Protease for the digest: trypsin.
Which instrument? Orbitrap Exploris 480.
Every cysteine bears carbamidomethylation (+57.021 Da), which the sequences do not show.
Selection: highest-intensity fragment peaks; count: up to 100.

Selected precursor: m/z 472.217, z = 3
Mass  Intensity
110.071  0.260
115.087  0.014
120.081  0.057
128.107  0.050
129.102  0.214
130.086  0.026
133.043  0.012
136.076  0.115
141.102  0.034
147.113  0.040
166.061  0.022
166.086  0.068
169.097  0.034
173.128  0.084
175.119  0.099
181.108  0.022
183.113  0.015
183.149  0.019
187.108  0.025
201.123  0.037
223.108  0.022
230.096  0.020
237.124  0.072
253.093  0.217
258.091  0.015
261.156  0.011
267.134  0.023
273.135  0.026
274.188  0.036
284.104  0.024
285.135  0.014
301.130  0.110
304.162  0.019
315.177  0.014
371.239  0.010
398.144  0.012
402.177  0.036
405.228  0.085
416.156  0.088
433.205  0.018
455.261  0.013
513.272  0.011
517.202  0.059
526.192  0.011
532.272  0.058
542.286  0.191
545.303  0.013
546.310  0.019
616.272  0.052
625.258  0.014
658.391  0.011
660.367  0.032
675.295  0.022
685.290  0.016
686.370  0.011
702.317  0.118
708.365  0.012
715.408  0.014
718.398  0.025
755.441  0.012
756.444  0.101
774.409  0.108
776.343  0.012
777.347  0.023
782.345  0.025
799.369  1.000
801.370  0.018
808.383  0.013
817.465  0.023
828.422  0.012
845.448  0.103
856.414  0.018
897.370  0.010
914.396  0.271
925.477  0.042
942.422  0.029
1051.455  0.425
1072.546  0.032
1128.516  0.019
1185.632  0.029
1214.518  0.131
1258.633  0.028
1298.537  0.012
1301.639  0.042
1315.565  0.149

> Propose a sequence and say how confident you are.
  VTYHDPCHMVR 99%

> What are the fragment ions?
175.119 -> y1, 274.188 -> y2, 405.228 -> y3, 542.286 -> y4, 702.317 -> y5, 799.369 -> y6, 914.396 -> y7, 1051.455 -> y8, 1214.518 -> y9, 1315.565 -> y10, 201.123 -> b2, 616.272 -> b5, 685.290 -> y5-NH3, 782.345 -> y6-NH3, 897.370 -> y7-NH3, 1298.537 -> y10-NH3, 183.113 -> b2-H2O, 173.128 -> a2, 230.096 -> internal PC-CO, 253.093 -> internal HD, 258.091 -> internal PC, 273.135 -> internal YH-CO, 301.130 -> internal YH, 402.177 -> internal TYH, 416.156 -> internal YHD, 517.202 -> internal TYHD, 526.192 -> internal PCHM, 625.258 -> internal PCHMV, 110.071 -> imm H, 133.043 -> imm C(cam), 136.076 -> imm Y

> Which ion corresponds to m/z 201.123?
The ion b2 accounts for m/z 201.123: the first 2 residues (VT), charge 1+.

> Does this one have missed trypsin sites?
There are none.

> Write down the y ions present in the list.
y1, y2, y3, y4, y5, y6, y7, y8, y9 and y10.